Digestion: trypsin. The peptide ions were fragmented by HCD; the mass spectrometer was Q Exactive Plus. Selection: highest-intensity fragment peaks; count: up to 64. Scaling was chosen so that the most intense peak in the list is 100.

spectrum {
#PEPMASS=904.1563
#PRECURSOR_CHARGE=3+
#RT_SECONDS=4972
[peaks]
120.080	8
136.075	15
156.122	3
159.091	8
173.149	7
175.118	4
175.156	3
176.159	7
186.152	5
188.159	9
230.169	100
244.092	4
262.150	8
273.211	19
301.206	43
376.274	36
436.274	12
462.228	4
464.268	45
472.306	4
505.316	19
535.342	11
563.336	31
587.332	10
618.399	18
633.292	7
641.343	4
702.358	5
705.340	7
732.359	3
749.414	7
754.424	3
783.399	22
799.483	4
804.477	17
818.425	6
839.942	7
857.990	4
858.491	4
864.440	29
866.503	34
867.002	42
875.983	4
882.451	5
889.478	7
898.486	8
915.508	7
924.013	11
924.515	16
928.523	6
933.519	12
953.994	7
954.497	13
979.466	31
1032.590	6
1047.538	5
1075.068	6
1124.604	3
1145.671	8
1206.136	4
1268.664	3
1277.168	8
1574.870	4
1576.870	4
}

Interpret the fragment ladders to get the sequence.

Precursor record: m/z 904.1563 | charge 3+ | neutral mass 2709.447 Da.

y ions read from the C-terminal end; the starting point is water plus a proton (19.018):
y1 376.274: +357.256 = K(+229.16)
y2 505.316: +129.042 = E
y3 618.399: +113.083 = L/I
y4 804.477: +186.078 = W
y5 933.519: +129.042 = E
y6 1032.590: +99.071 = V
y7 1145.671: +113.081 = L/I
Last y ion to whole peptide (MH+): 1564.78 = a stretch that the mass alone does not identify

b ladder as read from the N-terminus, with a proton (1.007) as the base:
b1 301.206: +300.199 = A with the terminal +229.16
b2 464.268: +163.062 = Y
b3 563.336: +99.068 = V
b4 749.414: +186.078 = W
b5 864.440: +115.026 = D
b6 979.466: +115.026 = maybe D

From b 979.466, y 1145.671 and the neutral mass: 586.32 = a stretch that the mass alone does not identify

Sequence with mass gaps: [TMT6plex]-AYVWD[115.026][586.32]LVEWLEK[TMT6plex]. L = Leu or Ile.

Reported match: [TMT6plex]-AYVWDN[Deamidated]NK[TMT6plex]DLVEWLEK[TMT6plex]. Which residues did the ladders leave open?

- N[Deamidated]: calculated 115.027, observed 115.026
- NK[TMT6plex]D: calculated 586.328, observed 586.32
Its calculated mass is 2709.462 Da, and the precursor gives 2709.447.

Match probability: 0.99
Ions assigned:
m/z 230.169: intact tag
m/z 464.268: b2
m/z 301.206: b1
m/z 867.002: y10 2+ isotope
m/z 376.274: y1
m/z 866.503: y10 2+
m/z 563.336: b3
m/z 979.466: b6
m/z 864.440: b5
m/z 783.399: b9 2+
m/z 505.316: y2
m/z 273.211: a1
m/z 618.399: y3
m/z 804.477: y4
m/z 924.515: y11 2+ isotope
m/z 136.075: immonium Y
m/z 954.497: b12 2+ isotope
m/z 436.274: a2
m/z 933.519: y5
m/z 535.342: a3
m/z 924.013: y11 2+
m/z 587.332: int N[Deamidated]NK[TMT6plex]
m/z 1145.671: y7
m/z 159.091: immonium W
m/z 898.486: precursor-NH3 3+
m/z 749.414: b4
m/z 889.478: b11 2+
m/z 839.942: b10 2+
m/z 953.994: b12 2+
m/z 915.508: y5-H2O
m/z 1032.590: y6
m/z 702.358: int DN[Deamidated]NK[TMT6plex]
m/z 858.491: y10-NH3 2+ isotope
m/z 857.990: y10-NH3 2+
m/z 472.306: int NK[TMT6plex]